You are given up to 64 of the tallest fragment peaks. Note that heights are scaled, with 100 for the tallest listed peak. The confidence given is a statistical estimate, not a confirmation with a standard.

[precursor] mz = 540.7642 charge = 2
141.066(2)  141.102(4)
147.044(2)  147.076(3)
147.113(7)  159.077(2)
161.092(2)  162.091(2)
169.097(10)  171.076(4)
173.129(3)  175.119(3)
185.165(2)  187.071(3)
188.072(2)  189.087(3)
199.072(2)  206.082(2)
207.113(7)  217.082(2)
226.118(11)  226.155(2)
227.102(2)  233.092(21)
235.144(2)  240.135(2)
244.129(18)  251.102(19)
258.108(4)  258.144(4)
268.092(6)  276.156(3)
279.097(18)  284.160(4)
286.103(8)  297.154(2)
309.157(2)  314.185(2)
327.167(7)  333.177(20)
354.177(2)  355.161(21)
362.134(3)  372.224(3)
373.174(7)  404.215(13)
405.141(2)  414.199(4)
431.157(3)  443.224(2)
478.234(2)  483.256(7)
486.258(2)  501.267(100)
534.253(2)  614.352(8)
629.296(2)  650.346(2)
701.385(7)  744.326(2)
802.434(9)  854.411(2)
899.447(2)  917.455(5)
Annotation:
147.113  y1 +K
276.156  y2 +E
333.177  y3 +G
404.215  y4 +A
501.267  y5 +P
614.352  y6 +I
701.385  y7 +S
802.434  y8 +T
917.455  y9 +D
279.097  b2 +YD
258.144  y2-H2O
483.256  y5-H2O
899.447  y9-H2O
362.134  b3-H2O
251.102  a2
141.102  int. PA-CO
159.077  int. GE-CO
161.092  int. TS-CO
169.097  int. PA
171.076  int. TS-H2O
187.071  int. GE
189.087  int. TS
199.072  int. DT-H2O
217.082  int. DT
226.118  int. PAG
258.108  int. AGE
355.161  int. PAGE
Peptide call: YDTSIPAGEK, probability 0.99
Mods: none
Chemical formula: C47H73N11O18
Calculated monoisotopic mass: 1079.5135 Da
Precursor error: +0.3 ppm
Matched intensity: 68%
Bonds covered: 9 of 9
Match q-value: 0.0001
Residues whose order the peaks leave open: none

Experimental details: The sample is from Madurella mycetomatis. Mycelia grown 7 days in iron-deplete medium, ground in liquid nitrogen, SDS lysis, FASP tryptic digest; 250 ng peptides on Dionex RSLCnano with Q Exactive, 2 h 13 min gradient, Top15 DDA; Proteome Discoverer search. Experimental condition: strain: MM55; material: mycelia; treatment: iron limitation; time: 7 days; medium: iron-deplete yeast nitrogen base with glucose and glutamine, pH 6.5; extract: SDS lysate, FASP tryptic digest. The protease here was trypsin. Run on Q Exactive, fragmented with HCD.